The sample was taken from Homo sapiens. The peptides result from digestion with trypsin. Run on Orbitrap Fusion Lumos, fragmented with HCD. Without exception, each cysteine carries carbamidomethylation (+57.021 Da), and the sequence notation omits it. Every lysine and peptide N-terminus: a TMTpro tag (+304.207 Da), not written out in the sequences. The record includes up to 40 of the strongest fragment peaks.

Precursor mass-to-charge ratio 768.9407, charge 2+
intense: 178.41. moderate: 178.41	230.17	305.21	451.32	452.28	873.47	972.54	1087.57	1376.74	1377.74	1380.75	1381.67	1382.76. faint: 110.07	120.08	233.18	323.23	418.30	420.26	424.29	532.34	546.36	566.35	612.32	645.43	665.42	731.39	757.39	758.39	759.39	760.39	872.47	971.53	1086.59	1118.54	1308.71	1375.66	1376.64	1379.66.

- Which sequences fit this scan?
  FCFLVDK - almost certain

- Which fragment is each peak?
  451.32 y1, 566.35 y2, 665.42 y3, 452.28 b1, 612.32 b2, 759.39 b3, 872.47 b4, 971.53 b5, 424.29 a1, 731.39 a3, 120.08 imm. F, 305.21 whole tag

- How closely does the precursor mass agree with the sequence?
  Against the calculated m/z of 768.9406, the error is +0.1 ppm.

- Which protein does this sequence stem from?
  BAR/IMD domain-containing adapter protein 2-like 1 (BAIAP2L1, Q9UHR4), residues 193 to 199.